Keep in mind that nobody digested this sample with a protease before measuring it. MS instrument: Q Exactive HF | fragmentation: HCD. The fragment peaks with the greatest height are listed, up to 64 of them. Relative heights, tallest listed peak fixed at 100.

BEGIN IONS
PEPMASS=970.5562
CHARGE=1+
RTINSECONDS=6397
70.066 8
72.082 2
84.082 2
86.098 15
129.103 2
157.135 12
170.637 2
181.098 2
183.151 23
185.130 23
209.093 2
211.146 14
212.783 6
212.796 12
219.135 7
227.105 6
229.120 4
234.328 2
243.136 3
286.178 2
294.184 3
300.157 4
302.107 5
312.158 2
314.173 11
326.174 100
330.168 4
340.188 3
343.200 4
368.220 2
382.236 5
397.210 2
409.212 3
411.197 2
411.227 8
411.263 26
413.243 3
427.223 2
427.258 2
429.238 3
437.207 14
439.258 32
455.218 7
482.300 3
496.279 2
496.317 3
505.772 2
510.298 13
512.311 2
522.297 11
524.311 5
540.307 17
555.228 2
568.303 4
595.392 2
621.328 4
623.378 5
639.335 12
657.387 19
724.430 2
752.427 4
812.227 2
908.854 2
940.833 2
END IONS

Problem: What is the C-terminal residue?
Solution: Residue: valine (V).

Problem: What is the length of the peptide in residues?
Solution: Number of residues: 9.

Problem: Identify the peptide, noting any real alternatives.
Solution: ALEPIDITV
Conf.: firm, 99%
Not ruled out: n/a

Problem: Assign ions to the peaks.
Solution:
70.066 → Imm-P
72.082 → Imm-V
86.098 → Imm-L/I
157.135 → a2
185.130 → b2
219.135 → y2
286.178 → a3
312.158 → DIT-H2O internal
314.173 → b3
326.174 → PID internal
330.168 → DIT internal
340.188 → LEP internal
411.227 → b4
429.238 → y4-H2O
439.258 → PIDI internal
455.218 → EPID internal
496.317 → a5
524.311 → b5
540.307 → PIDIT internal
621.328 → b6-H2O
639.335 → b6
657.387 → y6
724.430 → a7
752.427 → b7